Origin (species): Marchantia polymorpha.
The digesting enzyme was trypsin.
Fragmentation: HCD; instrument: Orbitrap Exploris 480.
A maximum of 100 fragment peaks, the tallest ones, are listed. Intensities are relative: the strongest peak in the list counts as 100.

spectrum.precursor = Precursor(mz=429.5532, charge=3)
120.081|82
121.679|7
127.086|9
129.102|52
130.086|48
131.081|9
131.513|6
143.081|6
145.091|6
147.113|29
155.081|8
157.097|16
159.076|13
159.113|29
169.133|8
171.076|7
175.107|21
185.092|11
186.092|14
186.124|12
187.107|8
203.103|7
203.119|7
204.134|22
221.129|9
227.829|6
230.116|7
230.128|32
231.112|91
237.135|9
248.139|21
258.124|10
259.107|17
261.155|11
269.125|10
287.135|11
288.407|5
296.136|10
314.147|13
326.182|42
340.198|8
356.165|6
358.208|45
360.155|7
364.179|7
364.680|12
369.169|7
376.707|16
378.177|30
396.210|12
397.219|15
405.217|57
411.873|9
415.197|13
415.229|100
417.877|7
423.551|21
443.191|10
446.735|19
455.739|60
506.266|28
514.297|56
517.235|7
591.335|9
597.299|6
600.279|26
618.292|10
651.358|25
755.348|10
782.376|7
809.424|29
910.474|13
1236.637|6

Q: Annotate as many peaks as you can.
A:
  147.113 y1 +K
  204.134 y2 +G
  261.155 y3 +G
  131.081 y3(2+)
  358.208 y4 +P
  415.229 y5 +G
  514.297 y6 +V
  651.358 y7 +H
  326.182 y7(2+)
  376.707 y8(2+) +T
  809.424 y9 +G
  405.217 y9(2+)
  910.474 y10 +T
  455.739 y10(2+)
  506.266 y11(2+) +T
  129.102 y1-H2O
  130.086 y1-NH3
  186.124 y2-H2O
  187.107 y2-NH3
  340.198 y4-H2O
  396.210 y9-H2O(2+)
  446.735 y10-H2O(2+)
  258.124 b2-H2O
  259.107 b2-NH3
  360.155 b3-NH3
  517.235 b5-H2O
  618.292 b6-H2O
  755.348 b7-H2O
  378.177 b7-H2O(2+)
  248.139 a2
  423.551 precursor-H2O(3+)
  127.086 internal GP-CO
  155.081 internal GP
  157.097 internal VG
  159.076 internal TG
  175.107 internal TT-CO
  185.092 internal TT-H2O
  203.103 internal TT
  237.135 internal HV
  269.125 internal GPGG
  296.136 internal GTH
  120.081 imm. F

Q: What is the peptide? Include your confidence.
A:
  QFTTGTHVGPGGK, 0.99

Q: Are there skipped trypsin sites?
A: The peptide contains none.

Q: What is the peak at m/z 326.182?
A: m/z 326.182 is identified as y7(2+), representing the last 7 residues (HVGPGGK), charge 2+.